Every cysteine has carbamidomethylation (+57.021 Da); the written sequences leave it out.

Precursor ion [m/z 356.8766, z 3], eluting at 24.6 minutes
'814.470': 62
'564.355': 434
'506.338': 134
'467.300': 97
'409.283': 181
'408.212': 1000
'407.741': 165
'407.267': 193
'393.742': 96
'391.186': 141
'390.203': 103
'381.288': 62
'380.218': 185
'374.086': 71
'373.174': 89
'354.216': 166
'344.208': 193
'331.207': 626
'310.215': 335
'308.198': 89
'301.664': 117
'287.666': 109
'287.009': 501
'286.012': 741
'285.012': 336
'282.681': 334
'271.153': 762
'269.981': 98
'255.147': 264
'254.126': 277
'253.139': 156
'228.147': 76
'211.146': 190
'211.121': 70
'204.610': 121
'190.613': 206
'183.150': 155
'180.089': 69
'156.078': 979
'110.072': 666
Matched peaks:
mz,ion
408.212,b3+
156.078,y1+
271.153,b2+
110.072,imm. H
331.207,y6++
564.355,y5+
310.215,int. PIV
282.681,y5++
254.126,b2-NH3+
255.147,y2+
407.267,int. PPIV
211.146,int. PI
380.218,a3+
409.283,int. PIVV
354.216,y3+
407.741,b7++
253.139,b4++
183.150,int. PI-CO
391.186,b3-NH3+
506.338,int. PPIVV
204.610,b3++
301.664,b5++
390.203,b3-H2O+
467.300,y4+
308.198,int. PPI
814.470,b7+
Putative peptide: NRHPPIVVH (confidence 0.99)
PTMs: none; Elemental formula: C48H77N17O11; Monoisotopic mass: 1067.5988 Da; Explained intensity: 74%; Backbone bonds with an ion: 7 of 8; Measured neutral mass: 1067.608 Da

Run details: The specimen is from Homo sapiens. Acquired with HCD fragmentation.